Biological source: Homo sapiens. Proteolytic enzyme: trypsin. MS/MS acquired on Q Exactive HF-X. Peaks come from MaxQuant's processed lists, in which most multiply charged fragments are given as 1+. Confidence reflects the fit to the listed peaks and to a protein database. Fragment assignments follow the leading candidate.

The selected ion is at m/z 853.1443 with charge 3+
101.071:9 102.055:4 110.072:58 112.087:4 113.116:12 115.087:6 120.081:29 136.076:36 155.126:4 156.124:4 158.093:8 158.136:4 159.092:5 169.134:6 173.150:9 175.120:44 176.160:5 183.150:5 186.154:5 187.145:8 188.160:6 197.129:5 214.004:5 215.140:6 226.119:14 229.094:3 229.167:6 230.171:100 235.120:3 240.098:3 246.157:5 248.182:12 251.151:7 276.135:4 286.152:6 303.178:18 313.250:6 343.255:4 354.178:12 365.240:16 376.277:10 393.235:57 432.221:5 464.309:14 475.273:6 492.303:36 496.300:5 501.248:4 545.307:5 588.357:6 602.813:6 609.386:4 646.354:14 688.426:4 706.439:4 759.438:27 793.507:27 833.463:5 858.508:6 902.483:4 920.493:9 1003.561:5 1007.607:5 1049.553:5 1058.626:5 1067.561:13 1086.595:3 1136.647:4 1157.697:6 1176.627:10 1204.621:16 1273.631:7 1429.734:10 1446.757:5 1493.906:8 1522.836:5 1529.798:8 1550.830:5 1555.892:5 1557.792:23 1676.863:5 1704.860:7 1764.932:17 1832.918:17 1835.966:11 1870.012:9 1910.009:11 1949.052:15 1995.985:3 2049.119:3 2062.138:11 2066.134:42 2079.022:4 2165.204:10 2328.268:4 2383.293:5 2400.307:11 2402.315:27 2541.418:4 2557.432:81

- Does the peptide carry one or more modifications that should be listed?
  Yes. Reportable: a TMT 6/10/11-plex tag on the N-terminus, carbamidomethylation on C6 and a TMT 6/10/11-plex tag on K8.

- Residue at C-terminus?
  R (arginine).

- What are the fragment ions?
  y(1) +R at 175.120; y(2) +A at 246.157; y(4) +HL at 496.300; y(5) +L at 609.386; y(7) +AL at 793.507; y(9) +VD at 1007.607; y(10) +E at 1136.647; y(11) +K(tmt) at 1493.906; y(14) +SC(cam)E at 1870.012; y(16) +PV at 2066.134; y(17) +V at 2165.204; b(1) +(tmt)-Y at 393.235; b(2) +V at 492.303; b(4) +PV at 688.426; b(9) at 1550.830; b(11) +VD at 1764.932; b(12) +A at 1835.966; b(13) +L at 1949.052; b(14) +L at 2062.138; y(1)-17 at 158.093; y(16)-17 at 2049.119; a(1) at 365.240; a(2) at 464.309; a(9) at 1522.836; precursor at 2557.432; imm E at 102.055; imm H at 110.072; imm R-17 at 112.087; imm Y at 136.076; intact tag at 230.171

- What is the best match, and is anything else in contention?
  (tmt)-YVPVSC(cam)EK(tmt)EVDALLHLAR (near certain)

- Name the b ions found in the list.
  b1, b2, b4, b9, b11, b12, b13 and b14.